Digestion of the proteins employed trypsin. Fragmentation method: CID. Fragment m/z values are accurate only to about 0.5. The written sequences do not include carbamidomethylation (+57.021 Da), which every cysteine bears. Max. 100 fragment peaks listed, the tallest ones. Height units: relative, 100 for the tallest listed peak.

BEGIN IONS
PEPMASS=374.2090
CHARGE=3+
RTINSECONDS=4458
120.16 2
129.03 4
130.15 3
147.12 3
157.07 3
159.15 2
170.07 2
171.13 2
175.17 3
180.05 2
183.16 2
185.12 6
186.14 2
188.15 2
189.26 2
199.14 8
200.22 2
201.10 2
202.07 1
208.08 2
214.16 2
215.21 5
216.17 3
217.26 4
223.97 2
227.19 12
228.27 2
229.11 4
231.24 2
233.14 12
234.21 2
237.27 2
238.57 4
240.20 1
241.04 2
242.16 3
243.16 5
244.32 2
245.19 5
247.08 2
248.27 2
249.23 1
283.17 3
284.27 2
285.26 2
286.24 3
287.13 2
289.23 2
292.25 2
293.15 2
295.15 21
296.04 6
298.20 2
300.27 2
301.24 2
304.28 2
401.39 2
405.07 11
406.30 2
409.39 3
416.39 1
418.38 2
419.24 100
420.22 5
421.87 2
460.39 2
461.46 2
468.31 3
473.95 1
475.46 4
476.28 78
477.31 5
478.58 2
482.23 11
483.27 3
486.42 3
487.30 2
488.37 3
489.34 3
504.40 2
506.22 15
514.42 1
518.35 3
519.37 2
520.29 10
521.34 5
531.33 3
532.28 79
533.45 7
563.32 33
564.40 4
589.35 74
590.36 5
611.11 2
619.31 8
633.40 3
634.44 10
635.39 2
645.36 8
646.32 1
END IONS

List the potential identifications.
  HGPLALIDER (confident)

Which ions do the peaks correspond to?
175.17 = y1 | 419.24 = y3 | 532.28 = y4 | 645.36 = y5 | 476.28 = b5 | 589.35 = b6 | 295.15 = b6++ | 420.22 = y3 isotope | 477.31 = b5 isotope | 533.45 = y4 isotope | 590.36 = b6 isotope | 646.32 = y5 isotope

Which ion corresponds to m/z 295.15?
At m/z 295.15: b6++, corresponding to the first 6 residues (HGPLAL), charge 2+.